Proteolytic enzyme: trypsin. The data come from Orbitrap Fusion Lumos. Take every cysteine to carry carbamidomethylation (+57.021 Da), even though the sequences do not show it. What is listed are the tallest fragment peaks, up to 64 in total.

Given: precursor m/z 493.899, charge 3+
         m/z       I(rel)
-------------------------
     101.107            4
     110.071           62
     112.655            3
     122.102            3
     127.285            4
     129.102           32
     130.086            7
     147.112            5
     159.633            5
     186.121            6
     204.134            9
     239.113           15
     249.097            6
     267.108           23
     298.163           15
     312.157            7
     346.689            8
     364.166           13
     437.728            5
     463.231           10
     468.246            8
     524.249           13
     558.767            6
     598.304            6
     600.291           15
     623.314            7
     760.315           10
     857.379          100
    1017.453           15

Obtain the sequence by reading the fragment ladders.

A precursor at m/z 493.899 with charge 3+ means a neutral mass of 1478.675 Da.

Start at 19.018 (water plus a proton) and follow the y series from the C-terminus:
y1 147.112: +128.094 = K
y2 204.134: +57.022 = G
y3 364.166: +160.032 = C(+57.02)
y4 463.231: +99.065 = V
y5 600.291: +137.060 = H
y6 760.315: +160.024 = C(+57.02)
y7 857.379: +97.064 = P
How far from the last y ion to MH+? 622.30 = a stretch of undetermined residues

b-ion ladder, read starting at the N-terminus, from a single proton (1.007):
b2 267.108: +266.101 = a mass that would fit E + H
b4 524.249: +257.141 = a mass that would fit E + K, or R + T
b5 623.314: +99.065 = V
b? 1017.453: +394.139 = a stretch of undetermined residues

Partial sequence: [gap 266.101][gap 257.141]VPCHVCGK.

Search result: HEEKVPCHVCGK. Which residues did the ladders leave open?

266.101 Da is HE, whose residues add up to 266.102.
257.141 Da is EK, whose residues add up to 257.138.
The peptide's calculated mass is 1478.676 Da.

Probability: 99%
Marked peaks: 147.112 [y1]; 204.134 [y2]; 364.166 [y3]; 463.231 [y4]; 600.291 [y5]; 760.315 [y6]; 857.379 [y7]; 267.108 [b2]; 524.249 [b4]; 623.314 [b5]; 312.157 [b5++]; 1017.453 [b8]; 558.767 [b9++]; 129.102 [y1-H2O]; 130.086 [y1-NH3]; 186.121 [y2-H2O]; 249.097 [b2-H2O]; 239.113 [a2]; 101.107 [Imm-K]; 110.071 [Imm-H]